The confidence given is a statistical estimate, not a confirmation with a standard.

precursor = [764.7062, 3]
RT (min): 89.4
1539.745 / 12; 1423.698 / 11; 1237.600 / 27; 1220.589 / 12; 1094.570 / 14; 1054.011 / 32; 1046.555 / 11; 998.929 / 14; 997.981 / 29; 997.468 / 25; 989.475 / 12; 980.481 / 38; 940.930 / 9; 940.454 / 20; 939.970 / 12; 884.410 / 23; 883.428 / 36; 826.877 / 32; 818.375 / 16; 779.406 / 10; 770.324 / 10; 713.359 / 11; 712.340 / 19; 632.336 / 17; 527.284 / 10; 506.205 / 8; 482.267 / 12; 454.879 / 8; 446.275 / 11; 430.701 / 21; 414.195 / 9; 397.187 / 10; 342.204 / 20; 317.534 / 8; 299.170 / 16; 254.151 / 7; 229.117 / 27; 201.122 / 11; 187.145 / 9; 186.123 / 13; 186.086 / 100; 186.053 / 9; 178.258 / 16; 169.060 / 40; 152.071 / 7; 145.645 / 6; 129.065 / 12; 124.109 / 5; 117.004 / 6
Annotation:
- b2, 186.086
- b2-NH3, 169.060
- y9, 980.481
- y17++, 883.428
- y20++, 1054.011
- y16++, 826.877
- LD internal, 229.117
- y12, 1237.600
- y19++, 997.468
- LDL internal, 342.204
- y14++, 712.340
- y6, 632.336
- b3, 299.170
- y16-NH3++, 818.375
- GK internal, 186.123
- y18++, 939.970
- y12-NH3, 1220.589
- y14, 1423.698
- y4, 446.275
- SL internal, 201.122
- y7, 779.406
- b5, 527.284
- b4, 414.195
Match: GQLDLINDGEGSLSNFADNGKK (secure)
Elemental formula: C96H154N28O37; Mass error: -2.7 ppm; Intensity explained: 64%; Bonds covered: 11 of 21; Neutral mass: 2291.097 Da; Order not shown by the fragments: G1-Q2, N7-D8, G9-E10, G11-L13, S14-N15, A17-D18, N19-K22

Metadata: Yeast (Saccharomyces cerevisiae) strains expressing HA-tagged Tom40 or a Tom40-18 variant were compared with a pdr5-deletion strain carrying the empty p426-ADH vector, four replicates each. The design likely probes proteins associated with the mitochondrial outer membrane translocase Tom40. Sample conditions: organism: Saccharomyces cerevisiae. The digesting enzyme was trypsin. Fragmented using HCD.